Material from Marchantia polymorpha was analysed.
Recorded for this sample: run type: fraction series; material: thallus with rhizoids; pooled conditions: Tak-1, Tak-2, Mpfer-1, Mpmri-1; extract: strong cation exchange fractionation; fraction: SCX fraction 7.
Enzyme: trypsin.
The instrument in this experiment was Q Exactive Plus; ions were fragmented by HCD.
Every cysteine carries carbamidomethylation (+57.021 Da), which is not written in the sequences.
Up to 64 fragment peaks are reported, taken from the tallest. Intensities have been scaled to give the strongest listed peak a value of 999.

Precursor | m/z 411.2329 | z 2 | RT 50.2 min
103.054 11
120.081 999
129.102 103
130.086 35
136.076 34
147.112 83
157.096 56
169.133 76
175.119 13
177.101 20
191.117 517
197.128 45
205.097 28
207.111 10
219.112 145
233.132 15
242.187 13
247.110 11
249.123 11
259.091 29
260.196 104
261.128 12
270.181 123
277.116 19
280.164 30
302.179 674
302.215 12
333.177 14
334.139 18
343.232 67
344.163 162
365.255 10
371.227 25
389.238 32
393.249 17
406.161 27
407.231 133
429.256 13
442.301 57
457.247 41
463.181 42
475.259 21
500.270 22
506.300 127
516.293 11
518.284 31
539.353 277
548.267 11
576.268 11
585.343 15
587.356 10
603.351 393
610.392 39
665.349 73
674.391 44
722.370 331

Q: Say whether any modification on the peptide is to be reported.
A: Yes, namely oxidation on M5.

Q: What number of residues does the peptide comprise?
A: Its length is 7 residues.

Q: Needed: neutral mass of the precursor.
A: Evaluating 2 × (m/z − 1.00728) gives 820.451 Da.

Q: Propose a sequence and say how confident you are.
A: FAPVM[Oxidation]LK, very strong

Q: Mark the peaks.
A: 120.08 imm(F), 129.10 y1-18, 130.09 y1-17, 147.11 y1, 169.13 int. PV-28, 191.12 a2, 197.13 int. PV, 219.11 b2, 233.13 int. M[Oxidation]L-28, 242.19 y2-18, 247.11 int. VM[Oxidation], 260.20 y2, 261.13 int. M[Oxidation]L, 270.18 y5-64^2, 302.18 y5^2, 343.23 y3-64, 344.16 int. PVM[Oxidation], 407.23 y3, 442.30 y4-64, 457.25 int. PVM[Oxidation]L, 506.30 y4, 539.35 y5-64, 603.35 y5, 610.39 y6-64, 674.39 y6
Likely also present: VGFEELK (2+, m/z 411.22): 157.10 b2, 389.24 y3, 518.28 y4, 665.35 y5, 722.37 y6